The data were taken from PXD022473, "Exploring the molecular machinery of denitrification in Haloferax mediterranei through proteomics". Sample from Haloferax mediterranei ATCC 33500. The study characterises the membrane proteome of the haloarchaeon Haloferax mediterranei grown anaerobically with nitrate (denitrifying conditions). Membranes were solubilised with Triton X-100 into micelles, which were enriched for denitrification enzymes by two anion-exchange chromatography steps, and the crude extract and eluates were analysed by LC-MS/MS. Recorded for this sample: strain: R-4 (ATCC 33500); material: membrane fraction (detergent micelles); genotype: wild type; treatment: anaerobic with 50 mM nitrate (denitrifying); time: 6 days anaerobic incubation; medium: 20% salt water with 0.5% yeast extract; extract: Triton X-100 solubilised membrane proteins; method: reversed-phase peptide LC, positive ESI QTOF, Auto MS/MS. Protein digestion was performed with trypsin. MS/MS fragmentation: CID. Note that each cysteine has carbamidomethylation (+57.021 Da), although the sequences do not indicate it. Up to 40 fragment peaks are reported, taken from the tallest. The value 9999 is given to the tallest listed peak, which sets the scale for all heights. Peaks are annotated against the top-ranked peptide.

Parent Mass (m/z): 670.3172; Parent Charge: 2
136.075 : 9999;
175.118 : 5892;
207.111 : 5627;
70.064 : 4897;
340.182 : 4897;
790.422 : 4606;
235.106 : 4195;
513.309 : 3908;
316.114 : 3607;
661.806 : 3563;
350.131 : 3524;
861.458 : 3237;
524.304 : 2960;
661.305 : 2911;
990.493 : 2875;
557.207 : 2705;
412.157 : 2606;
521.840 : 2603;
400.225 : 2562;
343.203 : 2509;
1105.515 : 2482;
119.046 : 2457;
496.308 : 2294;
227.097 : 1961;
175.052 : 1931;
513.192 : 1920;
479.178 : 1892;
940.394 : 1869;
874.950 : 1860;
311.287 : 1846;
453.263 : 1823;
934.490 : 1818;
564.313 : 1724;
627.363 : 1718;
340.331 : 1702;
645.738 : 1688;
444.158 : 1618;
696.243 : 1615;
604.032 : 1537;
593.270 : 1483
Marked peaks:
y(1)	175.118
y(3)	343.203
y(4)	400.225
y(5)	513.309
y(6)	627.363
y(7)	790.422
y(8)	861.458
y(9)	990.493
y(10)	1105.515
b(2)	235.106
b(3)	350.131
b(4)	479.178
b(8)	940.394
a(2)	207.111
prec-H2O++	661.305
prec-NH3++	661.806
P immonium	70.064
Y immonium	136.075
Peptide matches:
#1 YADEAYNIGPAR	0.99
Elemental formula: C59H86N16O20; Calculated mass: 1338.6204 Da; Precursor error: -0.4 ppm; Matched intensity: 58%; Backbone bonds with an ion: 9 of 11; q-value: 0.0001; Species: Haloferax mediterranei; Neutral mass: 1338.620 Da; Order not fixed by the main ion series: Y1-A2, P10-A11